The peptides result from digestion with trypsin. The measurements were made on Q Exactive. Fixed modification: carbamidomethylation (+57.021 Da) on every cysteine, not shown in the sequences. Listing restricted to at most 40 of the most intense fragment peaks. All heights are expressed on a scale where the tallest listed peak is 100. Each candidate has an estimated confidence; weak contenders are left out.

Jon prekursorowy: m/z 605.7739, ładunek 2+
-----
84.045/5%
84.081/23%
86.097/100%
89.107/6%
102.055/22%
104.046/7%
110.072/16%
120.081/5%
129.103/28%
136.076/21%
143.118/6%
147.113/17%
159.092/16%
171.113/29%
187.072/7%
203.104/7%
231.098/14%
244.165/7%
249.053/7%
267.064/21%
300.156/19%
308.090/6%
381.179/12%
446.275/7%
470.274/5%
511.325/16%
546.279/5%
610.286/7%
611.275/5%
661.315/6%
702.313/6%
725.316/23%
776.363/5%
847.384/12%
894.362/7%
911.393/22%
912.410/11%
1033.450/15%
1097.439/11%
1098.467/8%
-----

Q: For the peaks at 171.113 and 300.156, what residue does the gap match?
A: Observed difference: 129.043. Matching residue: glutamate (E). Residue mass: 129.043.

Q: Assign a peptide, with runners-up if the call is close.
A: LGEWDTQSM(+15.99)K, probability 0.99

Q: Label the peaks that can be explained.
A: imm. E-18 (84.045); imm. K-17 (84.081); imm. L/I (86.097); imm. E (102.055); y1-18 (129.103); a2 (143.118); y1 (147.113); imm. W (159.092); b2 (171.113); int. GE (187.072); b3 (300.156); y3 (381.179); y5 (610.286); y6-64 (661.315); b6 (702.313); y6 (725.316); y7-17 (894.362); y7 (911.393)

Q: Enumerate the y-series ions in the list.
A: y1, y3, y5, y6 and y7.

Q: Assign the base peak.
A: For m/z 86.097, the assignment is imm. L/I: the immonium ion of leucine or isoleucine.

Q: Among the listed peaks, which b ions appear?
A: b2, b3 and b6.